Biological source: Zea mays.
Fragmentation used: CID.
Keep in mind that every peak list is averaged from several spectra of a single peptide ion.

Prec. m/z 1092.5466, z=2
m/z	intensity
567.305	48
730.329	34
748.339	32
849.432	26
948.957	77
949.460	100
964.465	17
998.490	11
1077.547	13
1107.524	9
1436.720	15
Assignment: STVPFSEPYVIDPANPPPEK - fairly high
Elemental formula: C101H150N22O32
Monoisotopic mass: 2183.0787 Da
Explained intensity: 100%
Order not shown by the fragments: S1-T2, P4-E7, P8-V10, P13-N15, P16-K20
Ions assigned:
m/z 567.31: y5
m/z 849.43: y8
m/z 964.47: y9
m/z 1077.55: y10
m/z 1436.72: y13
m/z 948.96: y17^2
m/z 998.49: y18^2
m/z 748.34: b7
m/z 1107.52: b10
m/z 730.33: b7-18
m/z 949.46: y17^2 iso1